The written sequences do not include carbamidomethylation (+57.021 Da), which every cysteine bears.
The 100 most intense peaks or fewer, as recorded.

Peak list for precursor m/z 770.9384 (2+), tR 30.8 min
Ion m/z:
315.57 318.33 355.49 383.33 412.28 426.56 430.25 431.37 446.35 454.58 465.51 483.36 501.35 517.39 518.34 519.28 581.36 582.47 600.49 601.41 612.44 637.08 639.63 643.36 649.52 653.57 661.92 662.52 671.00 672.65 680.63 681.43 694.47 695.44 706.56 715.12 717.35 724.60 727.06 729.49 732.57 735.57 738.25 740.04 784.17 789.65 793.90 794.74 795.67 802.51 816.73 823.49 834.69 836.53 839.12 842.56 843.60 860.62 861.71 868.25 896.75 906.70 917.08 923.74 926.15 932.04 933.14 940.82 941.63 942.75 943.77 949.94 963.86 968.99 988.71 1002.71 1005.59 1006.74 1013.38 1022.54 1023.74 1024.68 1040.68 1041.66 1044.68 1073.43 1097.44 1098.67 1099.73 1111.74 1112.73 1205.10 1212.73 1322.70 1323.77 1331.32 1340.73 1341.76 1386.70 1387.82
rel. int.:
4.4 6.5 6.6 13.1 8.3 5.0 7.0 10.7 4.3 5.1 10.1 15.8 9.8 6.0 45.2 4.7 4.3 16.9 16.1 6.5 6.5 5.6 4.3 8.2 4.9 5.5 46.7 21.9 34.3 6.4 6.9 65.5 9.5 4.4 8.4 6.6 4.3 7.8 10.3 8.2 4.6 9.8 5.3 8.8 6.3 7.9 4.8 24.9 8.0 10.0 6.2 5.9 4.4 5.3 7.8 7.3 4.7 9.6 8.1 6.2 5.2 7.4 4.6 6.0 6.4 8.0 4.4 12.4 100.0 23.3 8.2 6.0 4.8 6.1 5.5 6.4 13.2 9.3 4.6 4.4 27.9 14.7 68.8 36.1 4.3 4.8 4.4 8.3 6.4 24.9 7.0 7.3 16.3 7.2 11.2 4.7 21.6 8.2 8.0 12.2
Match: TVQTAVFLYSLYK[Label:13C(6)15N(2)], near certain
Modified residues: a heavy SILAC label on K13
Calculated monoisotopic mass: 1539.8428 Da
Precursor mass error: +12.6 ppm
Cleavages seen: 9 of 12
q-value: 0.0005
Observed mass: 1539.862 Da
Order not fixed by the main ion series: T1-V2, F7-L8, Y12-K13
Peaks accounted for:
  941.63 y7
  1040.68 y8
  681.43 y5
  661.92 y11-18^2+
  518.34 y4
  1041.66 y8 iso1
  671.00 y11^2+
  1023.74 b9 or y8-17
  1111.74 y9
  942.75 y7 iso1
  1340.73 y11
  582.47 b6-18
  1212.73 y10
  600.49 b6
  483.36 b5-18
  1005.59 b9-18
  1323.77 y11-17
  431.37 y3
  501.35 b5
  860.62 b8
  1006.74 b9-18 iso1
  412.28 b4-18
  1341.76 y11 iso1
  729.49 b7-18
  842.56 b8-18
  430.25 b4
  1112.73 y9 iso1
  318.33 y2
  601.41 b6 iso1
  519.28 y4 iso1

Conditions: Origin (species): Mus musculus. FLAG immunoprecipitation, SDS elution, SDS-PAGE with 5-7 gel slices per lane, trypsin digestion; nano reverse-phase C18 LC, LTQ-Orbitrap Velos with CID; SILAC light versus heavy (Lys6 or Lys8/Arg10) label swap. Conditions of this sample: material: embryonic stem cells; silac mix: empty vector IP (light) vs Tet1 FLAG IP (heavy). Digestion protease: trypsin. The peptide ions were fragmented by CID; the mass spectrometer was LTQ Orbitrap Velos. Fragments were measured at unit resolution, so match them within 0.5 m/z.